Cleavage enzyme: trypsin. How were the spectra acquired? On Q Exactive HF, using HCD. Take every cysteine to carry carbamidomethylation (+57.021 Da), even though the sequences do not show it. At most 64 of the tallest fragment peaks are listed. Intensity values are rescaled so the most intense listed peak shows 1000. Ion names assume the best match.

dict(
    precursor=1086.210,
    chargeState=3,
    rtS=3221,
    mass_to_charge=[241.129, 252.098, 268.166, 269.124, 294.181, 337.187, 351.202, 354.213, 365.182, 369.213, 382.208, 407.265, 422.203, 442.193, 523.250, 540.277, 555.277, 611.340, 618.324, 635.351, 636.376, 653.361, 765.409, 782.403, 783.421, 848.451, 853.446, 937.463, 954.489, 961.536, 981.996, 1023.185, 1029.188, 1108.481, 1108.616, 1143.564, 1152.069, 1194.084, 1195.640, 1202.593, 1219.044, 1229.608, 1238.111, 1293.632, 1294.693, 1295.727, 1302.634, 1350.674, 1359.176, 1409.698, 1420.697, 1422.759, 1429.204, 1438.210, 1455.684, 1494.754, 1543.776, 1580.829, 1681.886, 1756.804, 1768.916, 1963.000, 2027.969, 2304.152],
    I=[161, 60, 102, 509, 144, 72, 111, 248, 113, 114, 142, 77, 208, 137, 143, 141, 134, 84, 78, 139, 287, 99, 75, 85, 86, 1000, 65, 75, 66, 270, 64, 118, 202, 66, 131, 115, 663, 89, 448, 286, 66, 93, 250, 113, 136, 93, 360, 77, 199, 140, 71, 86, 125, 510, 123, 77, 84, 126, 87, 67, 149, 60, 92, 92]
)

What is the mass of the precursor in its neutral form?
Neutral mass: 3255.608 Da; formula: (m/z − 1.00728) × 3.

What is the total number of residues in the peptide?
31 residues in total.

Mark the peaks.
294.181: y2
407.265: y3
268.166: y4(2+)
636.376: y5
848.451: y7
961.536: y8
1195.640: y10
1294.693: y11
1422.759: y12
1580.829: y14
1681.886: y15
1768.916: y16
1963.000: y18
981.996: y18(2+)
1152.069: y21(2+)
1202.593: y22(2+)
1238.111: y23(2+)
1302.634: y24(2+)
1359.176: y25(2+)
1409.698: y26(2+)
1438.210: y27(2+)
1494.754: y28(2+)
1029.188: y29(3+)
269.124: b3
382.208: b4
540.277: b6
653.361: b7
782.403: b8
853.446: b9
954.489: b10
1143.564: y21-17(2+)
1194.084: y22-17(2+)
1229.608: y23-17(2+)
1293.632: y24-18(2+)
1429.204: y27-18(2+)
252.098: b3-17
365.182: b4-17
422.203: b5-17
523.250: b6-17
635.351: b7-18
937.463: b10-17
241.129: a3
354.213: a4
369.213: int PIGT
442.193: int TPNE
555.277: int PDTQI
611.340: int PIGTLE

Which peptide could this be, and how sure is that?
GNPIGTLEATPNEGHSTGTQVSFLPDTQIFK (0.98)